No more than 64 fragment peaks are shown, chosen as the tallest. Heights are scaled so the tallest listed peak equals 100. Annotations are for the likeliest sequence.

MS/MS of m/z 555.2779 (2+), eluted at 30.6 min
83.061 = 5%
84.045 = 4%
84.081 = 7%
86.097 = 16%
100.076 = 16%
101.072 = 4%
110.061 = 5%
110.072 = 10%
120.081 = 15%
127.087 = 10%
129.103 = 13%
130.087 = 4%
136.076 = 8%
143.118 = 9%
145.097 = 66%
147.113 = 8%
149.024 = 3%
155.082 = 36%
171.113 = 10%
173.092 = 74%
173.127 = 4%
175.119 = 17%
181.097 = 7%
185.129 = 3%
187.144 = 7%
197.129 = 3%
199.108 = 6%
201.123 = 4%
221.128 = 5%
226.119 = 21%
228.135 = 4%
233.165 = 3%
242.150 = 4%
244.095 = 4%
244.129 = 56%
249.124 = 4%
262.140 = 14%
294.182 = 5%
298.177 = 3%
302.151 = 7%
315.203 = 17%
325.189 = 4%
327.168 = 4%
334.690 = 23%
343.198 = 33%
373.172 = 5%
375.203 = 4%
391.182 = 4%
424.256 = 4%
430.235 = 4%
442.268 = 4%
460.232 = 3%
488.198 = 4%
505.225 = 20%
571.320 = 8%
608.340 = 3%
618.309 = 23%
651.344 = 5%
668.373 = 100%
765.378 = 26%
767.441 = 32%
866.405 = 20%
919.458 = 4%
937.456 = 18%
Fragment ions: 147.11 y1+, 262.14 y2+, 391.18 y3+, 505.23 y4+, 618.31 y5+, 765.38 y6+, 937.46 y8+, 173.09 b2+, 244.13 b3+, 129.10 y1-H2O+, 130.09 y1-NH3+, 373.17 y3-H2O+, 488.20 y4-NH3+, 919.46 y8-H2O+, 460.23 y8-H2O++, 155.08 b2-H2O+, 226.12 b3-H2O+, 327.17 b4-H2O+, 145.10 a2+, 221.13 internal TF-CO, 228.14 internal LN, 244.10 internal NE, 249.12 internal TF, 375.20 internal FLN, 84.05 E-H2O immonium, 84.08 K-NH3 immonium, 86.10 L/I immonium, 120.08 F immonium
Proposed sequence: ATATFLNEDK 99%
Modified residues: none
Formula: C48H76N12O18
Calculated mass: 1108.5401 Da
Intensity explained: 53%
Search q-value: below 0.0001
Protein: Isocitrate dehydrogenase [NADP] (icd, Q0RKL6)
Species: Frankia alni
Probably co-isolated: TAAVVPPVAER (2+), giving 175.12 y1+, 343.20 b4+, 442.27 b5+, 571.32 y5+, 668.37 y6+, 767.44 y7+

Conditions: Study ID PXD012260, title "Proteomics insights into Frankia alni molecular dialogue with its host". The origin of the sample is Frankia alni ACN14a. Experimental condition: strain: ACN14a. The enzyme used for digestion was trypsin. Instrument: Q Exactive.